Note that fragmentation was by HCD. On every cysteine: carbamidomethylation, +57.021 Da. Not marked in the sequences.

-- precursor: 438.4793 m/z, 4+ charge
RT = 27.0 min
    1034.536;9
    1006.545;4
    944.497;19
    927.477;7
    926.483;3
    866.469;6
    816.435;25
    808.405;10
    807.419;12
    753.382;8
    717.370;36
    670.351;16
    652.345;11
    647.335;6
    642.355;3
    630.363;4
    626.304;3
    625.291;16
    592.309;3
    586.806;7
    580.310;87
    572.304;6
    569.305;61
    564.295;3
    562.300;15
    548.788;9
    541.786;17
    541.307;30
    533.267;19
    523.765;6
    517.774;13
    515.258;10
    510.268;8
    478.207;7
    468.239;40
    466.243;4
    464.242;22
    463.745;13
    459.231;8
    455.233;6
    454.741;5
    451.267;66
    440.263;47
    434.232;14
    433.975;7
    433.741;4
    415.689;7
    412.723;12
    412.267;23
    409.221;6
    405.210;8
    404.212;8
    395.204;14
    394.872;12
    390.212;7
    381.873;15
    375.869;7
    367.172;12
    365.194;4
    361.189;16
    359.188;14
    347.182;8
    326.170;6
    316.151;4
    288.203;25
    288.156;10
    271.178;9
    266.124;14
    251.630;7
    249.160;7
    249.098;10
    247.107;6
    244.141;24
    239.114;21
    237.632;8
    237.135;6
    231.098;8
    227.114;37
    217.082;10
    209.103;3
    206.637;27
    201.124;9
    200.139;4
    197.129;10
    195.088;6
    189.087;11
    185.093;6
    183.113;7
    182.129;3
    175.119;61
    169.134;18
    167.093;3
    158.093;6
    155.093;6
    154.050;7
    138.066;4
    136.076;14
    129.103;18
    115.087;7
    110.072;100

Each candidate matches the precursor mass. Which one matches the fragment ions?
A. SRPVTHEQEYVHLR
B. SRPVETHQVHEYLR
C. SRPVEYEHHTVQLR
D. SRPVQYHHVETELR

Choice B (SRPVETHQVHEYLR).

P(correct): 99%
Peak annotations:
110.07	imm. H
136.08	imm. Y
158.09	y1-NH3
169.13	PV-CO internal
175.12	y1
197.13	PV internal
227.11	b2-NH3
231.10	ET internal
237.14	VH internal
239.11	TH internal
244.14	b2
266.12	HQ internal
271.18	y2-NH3
288.20	y2
326.17	PVE internal
359.19	y5(2+)
361.19	y8(3+)
365.19	HQV internal
367.17	THQ internal
394.87	y9(3+)
395.20	b7-H2O(2+)
404.21	b7(2+)
412.27	a4
433.98	prec-H2O(4+)
440.26	b4
451.27	y3
459.23	b8-H2O(2+)
463.75	y7-H2O(2+)
464.24	y7-NH3(2+)
466.24	THQV internal
468.24	b8(2+)
517.77	b9(2+)
541.31	a5
562.30	y4-H2O
569.31	b5
580.31	y4
642.36	a6
652.35	b6-H2O
670.35	b6
717.37	y5
807.42	b7
816.44	y6
926.48	y7-H2O
927.48	y7-NH3
944.50	y7
1006.55	a9
1034.54	b9